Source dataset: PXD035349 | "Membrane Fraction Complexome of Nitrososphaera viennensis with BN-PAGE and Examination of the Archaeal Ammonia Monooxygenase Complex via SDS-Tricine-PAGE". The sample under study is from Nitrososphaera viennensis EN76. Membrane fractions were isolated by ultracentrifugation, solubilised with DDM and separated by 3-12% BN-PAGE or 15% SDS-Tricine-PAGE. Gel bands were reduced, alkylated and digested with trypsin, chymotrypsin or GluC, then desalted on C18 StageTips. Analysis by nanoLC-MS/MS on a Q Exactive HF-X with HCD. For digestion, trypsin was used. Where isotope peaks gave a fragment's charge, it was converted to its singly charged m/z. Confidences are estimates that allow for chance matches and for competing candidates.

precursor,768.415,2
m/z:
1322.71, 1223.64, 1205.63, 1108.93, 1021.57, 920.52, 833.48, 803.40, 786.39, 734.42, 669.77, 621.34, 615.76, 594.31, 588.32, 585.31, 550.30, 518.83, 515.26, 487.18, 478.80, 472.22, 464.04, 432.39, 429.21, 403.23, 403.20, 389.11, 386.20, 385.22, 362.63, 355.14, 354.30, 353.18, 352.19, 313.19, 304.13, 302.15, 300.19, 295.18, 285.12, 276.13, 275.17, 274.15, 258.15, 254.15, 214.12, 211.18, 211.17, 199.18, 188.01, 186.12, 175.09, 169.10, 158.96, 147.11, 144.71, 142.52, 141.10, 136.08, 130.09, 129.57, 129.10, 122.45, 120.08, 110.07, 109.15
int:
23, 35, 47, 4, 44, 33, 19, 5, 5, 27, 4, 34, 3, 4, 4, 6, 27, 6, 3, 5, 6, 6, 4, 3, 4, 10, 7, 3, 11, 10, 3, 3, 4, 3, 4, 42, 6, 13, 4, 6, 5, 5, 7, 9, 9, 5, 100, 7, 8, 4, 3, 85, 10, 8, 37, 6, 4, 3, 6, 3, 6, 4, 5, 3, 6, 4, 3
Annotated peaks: 147.11 = y1 +K | 275.17 = y2 +Q | 403.23 = y3 +Q | 550.30 = y4 +F | 621.34 = y5 +A | 734.42 = y6 +L | 833.48 = y7 +V | 920.52 = y8 +S | 1021.57 = y9 +T | 1223.64 = y10 +W[Oxidation] | 1322.71 = y11 +V | 214.12 = b2 +NV | 313.19 = b3 +V | 515.26 = b4 +W[Oxidation] | 129.10 = y1-H2O | 130.09 = y1-NH3 | 258.15 = y2-NH3 | 385.22 = y3-H2O | 386.20 = y3-NH3 | 1205.63 = y10-H2O | 295.18 = b3-H2O | 186.12 = a2 | 274.15 = VW[Oxidation]-CO internal | 276.13 = FQ internal | 300.19 = SVL internal | 302.15 = VW[Oxidation] internal | 304.13 = W[Oxidation]T internal | 403.20 = VW[Oxidation]T internal | 120.08 = imm. F
Top candidate: NVVW[Oxidation]TSVLAFQQK (confidence 0.90)
Modified residues: oxidation on W4
Matched intensity: 76%
Bond coverage: 11 of 12
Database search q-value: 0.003
Protein match: Putative streptogramin lyase (NVIE_003330, A0A060HCR5)
Neutral mass: 1534.815 Da
Residues whose order the peaks leave open: N1-V2